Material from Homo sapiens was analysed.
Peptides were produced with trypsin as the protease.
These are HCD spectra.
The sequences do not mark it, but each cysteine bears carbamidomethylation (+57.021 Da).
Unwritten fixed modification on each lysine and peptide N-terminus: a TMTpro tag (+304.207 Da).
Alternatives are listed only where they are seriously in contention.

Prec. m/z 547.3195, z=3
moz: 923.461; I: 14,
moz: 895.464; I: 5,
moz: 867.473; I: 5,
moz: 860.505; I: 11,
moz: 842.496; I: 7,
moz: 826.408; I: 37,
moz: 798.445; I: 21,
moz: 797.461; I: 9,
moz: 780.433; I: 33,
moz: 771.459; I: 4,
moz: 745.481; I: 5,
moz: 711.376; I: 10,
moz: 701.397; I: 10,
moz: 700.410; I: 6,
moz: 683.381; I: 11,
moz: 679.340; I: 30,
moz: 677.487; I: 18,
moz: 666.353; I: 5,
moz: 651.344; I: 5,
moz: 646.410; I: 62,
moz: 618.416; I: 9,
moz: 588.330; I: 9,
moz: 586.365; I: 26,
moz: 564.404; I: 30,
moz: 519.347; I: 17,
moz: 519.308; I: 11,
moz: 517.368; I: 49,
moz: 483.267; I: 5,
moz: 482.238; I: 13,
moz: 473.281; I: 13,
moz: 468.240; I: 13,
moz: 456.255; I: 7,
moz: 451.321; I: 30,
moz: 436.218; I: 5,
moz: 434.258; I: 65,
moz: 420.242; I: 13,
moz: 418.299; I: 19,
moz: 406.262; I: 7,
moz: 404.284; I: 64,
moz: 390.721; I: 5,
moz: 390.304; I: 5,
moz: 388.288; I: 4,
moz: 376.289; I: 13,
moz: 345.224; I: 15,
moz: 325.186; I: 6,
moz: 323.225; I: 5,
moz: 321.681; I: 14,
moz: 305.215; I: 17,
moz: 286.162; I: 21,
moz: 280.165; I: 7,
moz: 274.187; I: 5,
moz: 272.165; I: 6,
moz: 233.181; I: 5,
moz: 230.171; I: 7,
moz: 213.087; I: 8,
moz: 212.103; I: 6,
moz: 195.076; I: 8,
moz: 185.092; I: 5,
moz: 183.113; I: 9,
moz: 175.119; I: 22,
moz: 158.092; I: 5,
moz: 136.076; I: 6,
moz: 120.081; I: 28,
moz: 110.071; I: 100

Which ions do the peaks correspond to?
* 110.071 = Imm-H
* 826.408 = b(4)
* 564.404 = y(2)
* 451.321 = y(1)
* 679.340 = b(3)
* 120.081 = Imm-F
* 677.487 = y(3)
* 305.215 = whole tag
* 482.238 = b(5)^2
* 420.242 = b(1)
* 519.308 = b(2)
* 651.344 = a(3)

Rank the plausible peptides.
DVCFHLLK (confidence 99%)